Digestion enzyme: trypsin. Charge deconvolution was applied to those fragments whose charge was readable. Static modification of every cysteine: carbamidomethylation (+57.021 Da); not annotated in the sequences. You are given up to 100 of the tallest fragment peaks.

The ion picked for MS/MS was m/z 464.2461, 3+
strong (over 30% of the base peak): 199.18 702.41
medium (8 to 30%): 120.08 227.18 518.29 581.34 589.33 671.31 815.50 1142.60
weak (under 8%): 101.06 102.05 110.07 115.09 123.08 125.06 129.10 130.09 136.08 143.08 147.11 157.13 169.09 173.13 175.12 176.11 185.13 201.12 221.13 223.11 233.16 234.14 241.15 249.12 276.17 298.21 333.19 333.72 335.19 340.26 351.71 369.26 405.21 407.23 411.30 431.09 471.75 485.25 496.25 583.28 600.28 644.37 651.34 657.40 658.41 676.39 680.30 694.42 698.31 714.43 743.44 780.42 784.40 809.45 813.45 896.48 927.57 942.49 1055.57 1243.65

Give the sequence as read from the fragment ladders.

Precursor m/z 464.2461 at 3+ works out to 1389.716 Da neutral mass.

For the y series, read from the C-terminus and start from water plus a proton (19.018):
y1 147.11: +128.09 = K
y2 234.14: +87.03 = S
y3 335.19: +101.05 = T
y(n) 676.39: +341.20 = an unresolved gap
y(n) 813.45: +137.06 = H
y(n) 942.49: +129.04 = E
y(n) 1055.57: +113.08 = L/I
y(n) 1142.60: +87.03 = S
y(n) 1243.65: +101.05 = T
Going from the last y ion to the whole peptide (MH+): 147.07 = F

Putting the steps together: FTSLEH[341.20 Da]TSK. This is not a full sequence. L stands for leucine or isoleucine, which have the same mass.

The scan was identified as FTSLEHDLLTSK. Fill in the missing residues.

341.20 = DLL (calculated 341.195)
Its calculated mass is 1389.714 Da, and the precursor gives 1389.716.

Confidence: 99%
Peak annotations: 102.05 = imm(E), 110.07 = imm(H), 120.08 = imm(F), 129.10 = y1-H2O, 130.09 = y1-NH3, 147.11 = y1, 221.13 = a2, 234.14 = y2, 249.12 = b2, 335.19 = y3, 407.23 = y7++, 471.75 = y8++, 676.39 = y6, 813.45 = y7, 942.49 = y8, 1055.57 = y9, 1142.60 = y10, 1243.65 = y11